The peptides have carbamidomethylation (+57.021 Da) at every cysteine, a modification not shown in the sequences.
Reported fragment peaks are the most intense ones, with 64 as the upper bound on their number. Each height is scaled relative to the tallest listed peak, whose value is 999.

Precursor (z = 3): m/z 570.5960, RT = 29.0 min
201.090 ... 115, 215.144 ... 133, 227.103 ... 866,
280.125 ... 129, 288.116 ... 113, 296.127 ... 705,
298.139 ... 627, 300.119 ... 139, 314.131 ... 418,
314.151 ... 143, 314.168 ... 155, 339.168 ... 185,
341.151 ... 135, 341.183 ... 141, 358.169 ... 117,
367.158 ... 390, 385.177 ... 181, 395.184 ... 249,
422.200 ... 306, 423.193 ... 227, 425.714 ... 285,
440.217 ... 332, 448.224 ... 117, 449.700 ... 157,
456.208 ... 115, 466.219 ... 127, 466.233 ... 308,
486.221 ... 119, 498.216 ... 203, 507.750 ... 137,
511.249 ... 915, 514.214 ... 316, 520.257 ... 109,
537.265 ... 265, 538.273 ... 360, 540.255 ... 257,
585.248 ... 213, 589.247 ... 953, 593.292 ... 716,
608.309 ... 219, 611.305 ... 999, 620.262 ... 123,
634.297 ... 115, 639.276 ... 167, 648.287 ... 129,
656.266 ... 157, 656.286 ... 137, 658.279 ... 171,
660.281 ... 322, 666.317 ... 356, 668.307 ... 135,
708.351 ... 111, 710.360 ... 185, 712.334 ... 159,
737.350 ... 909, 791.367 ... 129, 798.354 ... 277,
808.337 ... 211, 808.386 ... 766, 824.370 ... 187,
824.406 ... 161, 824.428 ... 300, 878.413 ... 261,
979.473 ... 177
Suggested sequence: ELAPEAPAAEAAPESAEG (0.90)
Mods: none
Monoisotopic mass: 1708.7792 Da
Backbone bonds with an ion: 6 of 17
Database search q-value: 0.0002
Taxon: Caulobacter vibrioides
Order taken from the database: E1-A3, P4-A6, A8-E10, P13-G18
What each peak is: y6 589.247; y7 660.281; b3 314.168; b6 611.305; b7 708.351; b10 979.473; b6-H2O 593.292

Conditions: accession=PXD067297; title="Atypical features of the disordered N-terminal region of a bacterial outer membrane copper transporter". The sample derives from Caulobacter vibrioides NA1000. Conditions of this sample: strain: NA1000; medium: PYE. The digestion used trypsin. The experiment used timsTOF Pro as its mass spectrometer.